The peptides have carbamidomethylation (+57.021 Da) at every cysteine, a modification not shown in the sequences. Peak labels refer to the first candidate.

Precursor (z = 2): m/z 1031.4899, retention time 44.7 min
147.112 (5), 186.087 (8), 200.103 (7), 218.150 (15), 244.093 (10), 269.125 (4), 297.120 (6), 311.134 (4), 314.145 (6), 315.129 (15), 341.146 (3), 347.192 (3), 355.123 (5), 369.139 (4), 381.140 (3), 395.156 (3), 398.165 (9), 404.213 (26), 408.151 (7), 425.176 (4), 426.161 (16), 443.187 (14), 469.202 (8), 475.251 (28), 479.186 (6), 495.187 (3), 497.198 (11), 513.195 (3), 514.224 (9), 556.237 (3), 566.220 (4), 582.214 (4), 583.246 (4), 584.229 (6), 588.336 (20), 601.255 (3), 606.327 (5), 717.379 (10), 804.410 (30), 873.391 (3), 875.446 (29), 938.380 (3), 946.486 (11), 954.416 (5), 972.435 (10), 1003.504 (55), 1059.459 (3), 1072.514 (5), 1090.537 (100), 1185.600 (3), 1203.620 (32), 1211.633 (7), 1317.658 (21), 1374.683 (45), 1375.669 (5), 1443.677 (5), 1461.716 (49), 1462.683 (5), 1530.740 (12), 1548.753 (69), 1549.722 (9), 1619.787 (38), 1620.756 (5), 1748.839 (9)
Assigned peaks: 147.112 is y1+, 218.150 is y2+, 347.192 is y3+, 404.213 is y4+, 475.251 is y5+, 588.336 is y6+, 717.379 is y7+, 804.410 is y8+, 875.446 is y9+, 946.486 is y10+, 1003.504 is y11+, 1090.537 is y12+, 1203.620 is y13+, 1317.658 is y14+, 1374.683 is y15+, 1461.716 is y16+, 1548.753 is y17+, 1619.787 is y18+, 1748.839 is y19+, 200.103 is b3+, 314.145 is b4+, 443.187 is b5+, 514.224 is b6+, 601.255 is b7+, 972.435 is b11+, 1059.459 is b12+, 1185.600 is y13-H2O+, 1530.740 is y17-H2O+, 297.120 is b4-NH3+, 425.176 is b5-H2O+, 426.161 is b5-NH3+, 497.198 is b6-NH3+, 583.246 is b7-H2O+, 584.229 is b7-NH3+, 954.416 is b11-H2O+, 186.087 is int. AN, 244.093 is int. NE, 315.129 is int. ANE
What it could be:
#1 GAANEASSGNLSGAASELAGEAK (99%)
Matched intensity: 85% | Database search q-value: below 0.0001 | Protein match: LEA domain protein (SMACR_05938, A0A8S8ZK75) | Location: 206-228 | Species: Sordaria macrospora | Observed mass: 2060.965 Da | Order taken from the database: G1-A3

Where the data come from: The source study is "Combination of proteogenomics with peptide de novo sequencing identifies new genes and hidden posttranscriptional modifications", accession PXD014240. This sample is of Sordaria macrospora origin. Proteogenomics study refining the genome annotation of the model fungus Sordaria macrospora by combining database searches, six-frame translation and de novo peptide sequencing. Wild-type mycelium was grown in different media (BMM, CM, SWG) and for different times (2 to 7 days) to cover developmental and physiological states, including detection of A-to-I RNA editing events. The sample: strain: R19027 (wild type); genotype: wild type; genome: PRJNA391581; material: mycelium; time: 7 days; medium: BMM liquid medium; method: trypsin digestion, pH 8. Digestion was done with trypsin.